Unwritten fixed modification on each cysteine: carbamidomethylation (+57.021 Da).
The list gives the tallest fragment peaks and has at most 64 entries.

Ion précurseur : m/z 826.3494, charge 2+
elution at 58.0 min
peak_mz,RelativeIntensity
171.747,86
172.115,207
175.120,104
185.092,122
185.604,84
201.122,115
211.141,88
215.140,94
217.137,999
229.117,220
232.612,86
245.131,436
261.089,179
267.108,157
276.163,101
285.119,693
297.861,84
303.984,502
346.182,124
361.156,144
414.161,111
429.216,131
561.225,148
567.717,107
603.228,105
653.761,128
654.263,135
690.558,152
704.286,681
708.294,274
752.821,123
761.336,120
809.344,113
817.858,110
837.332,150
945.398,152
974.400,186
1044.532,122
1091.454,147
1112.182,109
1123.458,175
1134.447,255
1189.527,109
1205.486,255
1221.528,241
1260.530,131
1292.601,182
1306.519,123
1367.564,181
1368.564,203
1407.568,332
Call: MITTACHEFFEHE
Confidence in the match: firm, 99%
Elemental formula: C72H102N18O23S2
Calculated monoisotopic mass: 1650.6807 Da
Mass error: +2.2 ppm
Taxon: Bos taurus
Cleavage: one end was not made by the enzyme
Residues the ladder does not order: M1-I2
Assigned peaks: 285.119 = y2, 414.161 = y3, 561.225 = y4, 708.294 = y5, 837.332 = y6, 974.400 = y7, 1134.447 = y8, 567.717 = y8 2+, 1205.486 = y9, 603.228 = y9 2+, 1306.519 = y10, 653.761 = y10 2+, 1407.568 = y11, 704.286 = y11 2+, 245.131 = b2, 346.182 = b3, 1091.454 = b9, 1367.564 = b11, 752.821 = b12 2+, 267.108 = y2-H2O, 429.216 = b4-H2O, 217.137 = a2, 215.140 = internal IT, 654.263 = y10 2+ M+1, 1368.564 = b11 M+1

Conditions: The sample material stems from Bos taurus. Sample conditions: material: hypothalamic arcuate nucleus. The enzyme used for digestion was trypsin. Spectra were recorded on Q Exactive HF using HCD fragmentation.